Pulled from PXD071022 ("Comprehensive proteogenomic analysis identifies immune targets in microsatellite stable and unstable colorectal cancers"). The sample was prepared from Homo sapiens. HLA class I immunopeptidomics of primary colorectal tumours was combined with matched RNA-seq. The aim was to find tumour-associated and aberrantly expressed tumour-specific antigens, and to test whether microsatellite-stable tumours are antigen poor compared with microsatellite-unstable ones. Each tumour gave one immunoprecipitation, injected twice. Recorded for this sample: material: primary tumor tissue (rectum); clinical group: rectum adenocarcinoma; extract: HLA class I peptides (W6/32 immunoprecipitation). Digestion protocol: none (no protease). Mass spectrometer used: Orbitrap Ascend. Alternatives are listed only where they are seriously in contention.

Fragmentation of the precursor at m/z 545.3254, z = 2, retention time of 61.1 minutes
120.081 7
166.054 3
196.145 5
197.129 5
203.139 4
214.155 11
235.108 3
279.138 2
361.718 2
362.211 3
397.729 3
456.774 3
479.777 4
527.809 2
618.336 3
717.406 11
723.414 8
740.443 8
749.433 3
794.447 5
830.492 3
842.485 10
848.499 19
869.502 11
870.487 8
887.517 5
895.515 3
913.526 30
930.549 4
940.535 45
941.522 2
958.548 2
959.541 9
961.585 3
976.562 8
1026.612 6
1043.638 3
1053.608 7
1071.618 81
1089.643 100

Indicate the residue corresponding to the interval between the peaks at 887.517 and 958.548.
They sit 71.031 apart, and that matches alanine (A) (residue mass 71.037).

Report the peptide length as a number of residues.
A total of 9 residues.

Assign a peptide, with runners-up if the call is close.
1) QIVRKDFAL, probability 0.99

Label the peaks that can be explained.
120.081 = imm. F | 203.139 = y2 | 214.155 = a2 | 361.718 = b6-H2O++ | 362.211 = b6-NH3++ | 479.777 = b8++ | 723.414 = b6-NH3 | 740.443 = b6 | 749.433 = y6 | 830.492 = y7-H2O | 848.499 = y7 | 869.502 = b7-H2O | 870.487 = b7-NH3 | 887.517 = b7 | 930.549 = a8 | 940.535 = b8-H2O | 941.522 = b8-NH3 | 958.548 = b8 | 961.585 = y8 | 1089.643 = prec

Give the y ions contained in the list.
y2, y6, y7 and y8.

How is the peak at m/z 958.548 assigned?
Peak m/z 958.548 -> b8: the first 8 residues (QIVRKDFA), charge 1+.